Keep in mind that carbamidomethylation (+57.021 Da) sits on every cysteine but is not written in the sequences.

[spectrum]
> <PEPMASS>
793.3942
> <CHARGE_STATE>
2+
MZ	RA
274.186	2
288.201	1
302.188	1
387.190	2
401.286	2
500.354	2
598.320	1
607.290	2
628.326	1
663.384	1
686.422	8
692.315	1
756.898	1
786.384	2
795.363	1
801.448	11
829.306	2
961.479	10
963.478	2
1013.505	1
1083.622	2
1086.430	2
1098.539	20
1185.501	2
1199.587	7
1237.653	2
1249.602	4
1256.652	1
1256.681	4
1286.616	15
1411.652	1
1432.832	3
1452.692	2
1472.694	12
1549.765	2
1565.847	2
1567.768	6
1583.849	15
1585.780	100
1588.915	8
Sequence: LWSTHCDGEVLLR
Conf.: 99%
Mods: only the fixed ones
Chemical formula: C69H108N20O21S
Error: +1.3 ppm
Intensity explained: 73%
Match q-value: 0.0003
From protein: Long-chain-fatty-acid--CoA ligase ACSBG2 (Acsbg2, Q2XU92)
Measured neutral mass: 1584.774 Da
Order not fixed by the main ion series: G8-E9
Fragment assignments: 1585.780 is precursor, 1098.539 is y9, 1286.616 is y11, 1472.694 is y12, 801.448 is y7, 961.479 is y8, 686.422 is y6, 1199.587 is y10, 1086.430 is b9, 607.290 is b5-H2O, 500.354 is y4, 401.286 is y3, 1185.501 is b10, 1411.652 is b12, 288.201 is y2

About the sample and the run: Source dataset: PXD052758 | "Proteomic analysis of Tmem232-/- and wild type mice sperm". Sample species: Mus musculus. The sample: material: sperm from caudal epididymis; time: 8 weeks old; multiplexed genotypes: Tmem232 knockout and wild type. Proteolytic enzyme: trypsin. Instrument of acquisition: timsTOF Pro. Fragments with a clear isotope pattern were recalculated as singly charged ions.